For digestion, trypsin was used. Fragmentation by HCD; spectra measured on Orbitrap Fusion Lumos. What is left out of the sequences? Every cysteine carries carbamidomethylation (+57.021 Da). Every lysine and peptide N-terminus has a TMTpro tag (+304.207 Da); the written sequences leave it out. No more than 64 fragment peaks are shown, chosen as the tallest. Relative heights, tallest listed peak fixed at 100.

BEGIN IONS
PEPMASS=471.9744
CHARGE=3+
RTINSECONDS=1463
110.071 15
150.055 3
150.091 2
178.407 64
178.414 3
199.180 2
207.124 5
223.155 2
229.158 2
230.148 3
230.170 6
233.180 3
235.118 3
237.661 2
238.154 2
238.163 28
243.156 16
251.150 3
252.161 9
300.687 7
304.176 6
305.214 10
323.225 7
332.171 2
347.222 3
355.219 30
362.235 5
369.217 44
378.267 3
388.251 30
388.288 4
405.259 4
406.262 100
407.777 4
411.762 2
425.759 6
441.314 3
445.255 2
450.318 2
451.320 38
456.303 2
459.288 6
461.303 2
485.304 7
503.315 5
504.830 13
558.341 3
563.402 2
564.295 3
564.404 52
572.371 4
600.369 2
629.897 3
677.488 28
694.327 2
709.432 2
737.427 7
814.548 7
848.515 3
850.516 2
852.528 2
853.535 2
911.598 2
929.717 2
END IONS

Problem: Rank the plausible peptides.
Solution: TPPHLLK
ID confidence: 99%

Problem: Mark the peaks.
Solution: y1 (451.320) | y2 (564.404) | y3 (677.488) | y4 (814.548) | y4 2+ (407.777) | y5 (911.598) | y5 2+ (456.303) | y6 2+ (504.830) | b1 (406.262) | b2 (503.315) | b3 (600.369) | b4 (737.427) | b4 2+ (369.217) | b5 (850.516) | b5 2+ (425.759) | b2-H2O (485.304) | a1 (378.267) | a3 (572.371) | a4 (709.432) | int. PH-CO (207.124) | int. HL-CO (223.155) | int. PH (235.118) | int. HL (251.150) | int. PPH (332.171) | int. PPHL (445.255) | int. PPHLL (558.341) | imm. H (110.071) | tag ion (305.214)